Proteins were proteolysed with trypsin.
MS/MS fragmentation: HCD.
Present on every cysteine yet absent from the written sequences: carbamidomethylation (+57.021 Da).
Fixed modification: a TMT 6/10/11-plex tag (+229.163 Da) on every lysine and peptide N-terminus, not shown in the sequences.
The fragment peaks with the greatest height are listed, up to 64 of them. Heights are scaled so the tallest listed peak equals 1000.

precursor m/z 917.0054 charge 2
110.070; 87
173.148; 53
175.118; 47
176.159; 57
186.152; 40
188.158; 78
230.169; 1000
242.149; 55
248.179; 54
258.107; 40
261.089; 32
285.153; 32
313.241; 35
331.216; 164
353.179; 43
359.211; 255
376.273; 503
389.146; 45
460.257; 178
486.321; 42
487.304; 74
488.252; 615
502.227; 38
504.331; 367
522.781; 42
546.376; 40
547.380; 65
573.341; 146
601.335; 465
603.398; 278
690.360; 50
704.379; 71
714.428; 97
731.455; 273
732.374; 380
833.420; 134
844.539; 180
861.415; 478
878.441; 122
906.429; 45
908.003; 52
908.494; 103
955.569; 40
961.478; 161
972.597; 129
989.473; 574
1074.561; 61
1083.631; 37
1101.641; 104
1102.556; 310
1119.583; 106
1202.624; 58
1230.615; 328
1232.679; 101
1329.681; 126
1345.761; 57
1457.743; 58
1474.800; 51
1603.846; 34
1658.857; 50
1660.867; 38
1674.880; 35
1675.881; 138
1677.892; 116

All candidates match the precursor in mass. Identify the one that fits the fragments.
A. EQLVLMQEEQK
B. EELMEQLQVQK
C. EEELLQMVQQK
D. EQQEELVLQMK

Best fit: B

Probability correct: 0.99
Peak identities: {"cleaved tag": 230.169, "internal QL": 242.149, "internal EQ": 258.107, "internal ME": 261.089, "a(1)": 331.216, "b(1)": 359.211, "y(1)": 376.273, "internal MEQ": 389.146, "a(2)": 460.257, "y(2)-H2O": 486.321, "y(2)-NH3": 487.304, "b(2)": 488.252, "internal LMEQ": 502.227, "y(2)": 504.331, "a(3)": 573.341, "b(3)": 601.335, "y(3)": 603.398, "a(4)": 704.379, "y(4)-NH3": 714.428, "y(4)": 731.455, "b(4)": 732.374, "a(5)": 833.420, "y(5)": 844.539, "b(5)": 861.415, "parent-H2O^2+": 908.003, "parent-NH3^2+": 908.494, "y(6)-NH3": 955.569, "a(6)": 961.478, "y(6)": 972.597, "b(6)": 989.473, "a(7)": 1074.561, "y(7)-H2O": 1083.631, "y(7)": 1101.641, "b(7)": 1102.556, "a(8)": 1202.624, "b(8)": 1230.615, "y(8)": 1232.679, "b(9)": 1329.681, "y(9)": 1345.761, "b(10)": 1457.743, "y(10)": 1474.800}